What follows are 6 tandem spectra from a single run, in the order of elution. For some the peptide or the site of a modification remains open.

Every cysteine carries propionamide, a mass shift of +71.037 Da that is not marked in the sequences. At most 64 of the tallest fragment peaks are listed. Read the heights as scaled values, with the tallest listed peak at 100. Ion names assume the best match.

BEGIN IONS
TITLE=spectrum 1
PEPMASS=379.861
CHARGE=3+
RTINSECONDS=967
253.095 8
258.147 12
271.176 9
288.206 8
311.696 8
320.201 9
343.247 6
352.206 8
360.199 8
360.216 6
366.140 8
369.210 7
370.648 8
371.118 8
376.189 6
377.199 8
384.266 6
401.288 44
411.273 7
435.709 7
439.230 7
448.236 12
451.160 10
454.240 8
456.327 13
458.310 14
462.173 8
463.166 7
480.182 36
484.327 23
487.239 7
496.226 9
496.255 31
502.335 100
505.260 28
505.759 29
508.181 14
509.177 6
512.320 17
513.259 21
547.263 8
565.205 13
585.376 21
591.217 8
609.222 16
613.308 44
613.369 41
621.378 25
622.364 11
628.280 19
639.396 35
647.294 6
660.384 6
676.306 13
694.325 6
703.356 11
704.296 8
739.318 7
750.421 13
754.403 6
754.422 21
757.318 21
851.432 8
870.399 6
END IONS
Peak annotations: y(2) +IR at 288.206 | y(3) +L at 401.288 | y(4) +T at 502.335 | y(5) +H at 639.396 | y(5)²⁺ at 320.201 | y(6) +D at 754.422 | y(7) +D(-h2o) at 851.432 | y(9)²⁺ +GT at 505.260 | y(2)-NH3 at 271.176 | y(3)-NH3 at 384.266 | y(4)-H2O at 484.327 | y(5)-H2O at 621.378 | y(5)-NH3 at 622.364 | y(9)-H2O²⁺ at 496.255 | b(5)-H2O at 366.140 | int. GTD(-h2o)D at 371.118 | int. TD(-h2o)DH at 451.160 | y(9)²⁺ 13C at 505.759
Potential peptides:
- GAGTD(-h2o)DHTLIR (confidence 55%)
- GAGT(-h2o)DDHTLIR (confidence 35%)

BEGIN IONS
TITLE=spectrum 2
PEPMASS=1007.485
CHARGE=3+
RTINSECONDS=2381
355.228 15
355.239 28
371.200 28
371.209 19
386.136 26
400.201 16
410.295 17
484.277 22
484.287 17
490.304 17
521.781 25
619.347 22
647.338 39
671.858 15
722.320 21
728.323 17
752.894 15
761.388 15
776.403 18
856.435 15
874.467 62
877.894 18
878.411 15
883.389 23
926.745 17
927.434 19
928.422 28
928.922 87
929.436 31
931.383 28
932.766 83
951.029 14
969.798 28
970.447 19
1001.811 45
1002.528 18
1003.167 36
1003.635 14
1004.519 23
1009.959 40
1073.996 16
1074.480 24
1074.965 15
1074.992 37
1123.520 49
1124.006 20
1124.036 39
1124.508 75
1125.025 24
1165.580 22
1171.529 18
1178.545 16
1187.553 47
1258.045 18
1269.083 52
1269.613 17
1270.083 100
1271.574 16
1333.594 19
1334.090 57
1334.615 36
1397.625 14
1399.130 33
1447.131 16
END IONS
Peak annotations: y(4) at 484.287 | y(16)²⁺ at 877.894 | y(17)²⁺ +T at 928.422 | y(18)²⁺ +Y at 1009.959 | y(19)²⁺ +Q at 1073.996 | y(20)²⁺ +V at 1123.520 | y(21)²⁺ +Q at 1187.553 | y(23)²⁺ +EY at 1333.594 | y(24)²⁺ +Q at 1397.625 | b(3) +ILQ at 355.239 | b(4) +E at 484.277 | b(5) +Y at 647.338 | b(7) +QV at 874.467 | b(8) +Q at 1002.528 | b(9) +Y at 1165.580 | b(22)²⁺ at 1269.083 | y(13)-NH3²⁺ at 728.323 | y(21)-H2O²⁺ at 1178.545 | b(19)-H2O²⁺ at 1074.480 | b(19)-NH3²⁺ at 1074.992 | a(5) at 619.347 | precursor-NH3³⁺ at 1001.811 | y(23)²⁺ 13C at 1334.090
Potential peptides:
- ILQEYQVQYTPQGDSDN(deam)GKENQTVHK (confidence 60%)
- ILQEYQVQYTPQ(deam)GDSDNGKENQTVHK (confidence 15%)
- ILQEYQVQYTPQGDSDNGKEN(deam)QTVHK (confidence 10%)
- ILQEYQVQYTPQGDSDNGKENQ(deam)TVHK (confidence 5%)

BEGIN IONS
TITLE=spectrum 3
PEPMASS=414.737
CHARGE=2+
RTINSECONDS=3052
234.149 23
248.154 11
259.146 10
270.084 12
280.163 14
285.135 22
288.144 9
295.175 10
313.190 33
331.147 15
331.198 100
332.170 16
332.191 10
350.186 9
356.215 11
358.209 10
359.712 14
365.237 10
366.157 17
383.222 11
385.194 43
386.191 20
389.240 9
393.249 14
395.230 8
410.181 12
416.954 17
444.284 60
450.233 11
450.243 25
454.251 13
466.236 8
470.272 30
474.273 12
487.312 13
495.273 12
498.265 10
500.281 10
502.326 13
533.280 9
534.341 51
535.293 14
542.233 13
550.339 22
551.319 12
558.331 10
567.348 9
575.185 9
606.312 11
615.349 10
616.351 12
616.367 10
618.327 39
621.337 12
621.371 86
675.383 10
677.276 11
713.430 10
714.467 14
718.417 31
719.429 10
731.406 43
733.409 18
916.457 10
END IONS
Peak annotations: y(2) +SK at 234.149 | y(3) +P at 331.198 | y(4) +L at 444.284 | y(5) +C at 618.327 | y(6) +I at 731.406 | b(3) +PIC at 385.194 | b(4) +L at 498.265 | y(3)-H2O at 313.190
Potential peptides:
- PICLPSK (confidence 95%)

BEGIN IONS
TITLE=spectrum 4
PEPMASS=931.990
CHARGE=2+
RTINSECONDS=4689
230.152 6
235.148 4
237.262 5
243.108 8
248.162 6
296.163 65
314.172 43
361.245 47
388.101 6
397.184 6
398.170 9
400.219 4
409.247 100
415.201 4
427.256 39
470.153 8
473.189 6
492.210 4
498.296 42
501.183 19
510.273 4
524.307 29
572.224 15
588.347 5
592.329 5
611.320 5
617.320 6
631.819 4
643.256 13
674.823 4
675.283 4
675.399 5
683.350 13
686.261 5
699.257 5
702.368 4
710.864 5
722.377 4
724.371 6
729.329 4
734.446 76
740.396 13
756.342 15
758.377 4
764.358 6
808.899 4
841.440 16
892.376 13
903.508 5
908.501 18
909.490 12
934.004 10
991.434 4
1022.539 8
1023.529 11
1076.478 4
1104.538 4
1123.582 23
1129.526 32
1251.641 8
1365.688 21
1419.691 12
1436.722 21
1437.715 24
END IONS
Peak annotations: y(2) +TK at 248.162 | y(3) +I at 361.245 | y(4) +Y at 524.307 | y(6) +PL at 734.446 | y(7) +C at 908.501 | y(8) +N at 1022.539 | y(9) +T at 1123.582 | y(10) +Q at 1251.641 | y(11) +N at 1365.688 | y(11)²⁺ at 683.350 | y(12) +A at 1436.722 | b(3) +(fo)-AIT at 314.172 | b(4) +I at 427.256 | b(5) +A at 498.296 | b(7) +NQ at 740.396 | b(8) +T at 841.440 | b(10) +NC at 1129.526 | y(2)-H2O at 230.152 | y(10)-H2O²⁺ at 617.320 | y(11)-NH3²⁺ at 674.823 | y(12)-NH3 at 1419.691 | b(3)-H2O at 296.163 | b(4)-H2O at 409.247 | b(7)-H2O at 722.377 | int. NQ at 243.108 | int. TIAN at 400.219 | y(12) 13C at 1437.715
Potential peptides:
- (fo)-AITIANQTNCPLYITK (confidence 90%)

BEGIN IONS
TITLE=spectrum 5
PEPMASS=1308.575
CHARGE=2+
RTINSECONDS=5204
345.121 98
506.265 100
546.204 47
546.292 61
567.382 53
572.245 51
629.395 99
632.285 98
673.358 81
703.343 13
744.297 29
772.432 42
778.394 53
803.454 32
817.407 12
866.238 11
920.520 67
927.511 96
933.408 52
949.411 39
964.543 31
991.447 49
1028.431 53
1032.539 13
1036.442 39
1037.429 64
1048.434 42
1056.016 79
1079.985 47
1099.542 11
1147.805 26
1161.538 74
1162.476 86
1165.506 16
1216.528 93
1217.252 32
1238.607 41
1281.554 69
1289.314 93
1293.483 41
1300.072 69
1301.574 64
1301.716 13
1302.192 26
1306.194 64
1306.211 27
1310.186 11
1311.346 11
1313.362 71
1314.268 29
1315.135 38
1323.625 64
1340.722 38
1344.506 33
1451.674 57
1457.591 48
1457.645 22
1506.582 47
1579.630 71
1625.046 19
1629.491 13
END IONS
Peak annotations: y(8) at 949.411 | y(9) +S at 1036.442 | y(10) +Q(deam) at 1165.506 | y(12) +YE at 1457.591 | y(20)²⁺ at 1216.528 | b(5) at 632.285 | b(12) at 1451.674 | b(9)-H2O at 1028.431 | precursor-NH3²⁺ at 1300.072
Potential peptides:
- SPWNFLGDELYEQ(deam)SDEEQDSVK (confidence 50%)
- SPWNFLGDELYEQSDEEQ(deam)DSVK (confidence 15%)

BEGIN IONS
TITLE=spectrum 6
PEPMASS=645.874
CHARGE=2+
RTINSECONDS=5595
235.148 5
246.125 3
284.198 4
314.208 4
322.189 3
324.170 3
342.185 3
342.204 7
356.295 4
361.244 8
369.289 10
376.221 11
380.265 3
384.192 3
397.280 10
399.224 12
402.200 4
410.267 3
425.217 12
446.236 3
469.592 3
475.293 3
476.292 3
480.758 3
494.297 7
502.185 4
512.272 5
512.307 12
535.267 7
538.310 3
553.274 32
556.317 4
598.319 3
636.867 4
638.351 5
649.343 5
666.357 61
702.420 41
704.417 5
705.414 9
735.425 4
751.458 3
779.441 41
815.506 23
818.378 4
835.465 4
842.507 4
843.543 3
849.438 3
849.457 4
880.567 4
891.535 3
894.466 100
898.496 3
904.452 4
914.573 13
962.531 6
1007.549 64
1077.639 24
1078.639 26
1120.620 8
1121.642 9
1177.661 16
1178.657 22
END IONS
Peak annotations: y(3) +SYR at 425.217 | y(4) +Q at 553.274 | y(5) +L at 666.357 | y(6) +I at 779.441 | y(7) +D at 894.466 | y(8) +I at 1007.549 | y(9) +I at 1120.620 | y(10) +G at 1177.661 | b(3) +IGI at 284.198 | b(4) +I at 397.280 | b(5) +D at 512.307 | y(4)-H2O at 535.267 | b(5)-H2O at 494.297 | a(4) at 369.289 | precursor-H2O²⁺ at 636.867 | int. IID at 342.204 | int. GIID at 399.224 | y(10) 13C at 1178.657
Potential peptides:
- IGIIDILQSYR (confidence 99%)

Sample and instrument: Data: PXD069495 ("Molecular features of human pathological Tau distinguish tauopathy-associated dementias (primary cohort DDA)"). Sample: Homo sapiens. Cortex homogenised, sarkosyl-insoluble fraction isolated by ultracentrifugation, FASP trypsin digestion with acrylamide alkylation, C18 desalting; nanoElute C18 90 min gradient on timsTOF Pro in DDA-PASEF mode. The sample: material: cerebral cortex; clinical group: chronic traumatic encephalopathy; extract: sarkosyl-insoluble fraction. The digesting enzyme was trypsin. Instrument used: timsTOF Pro.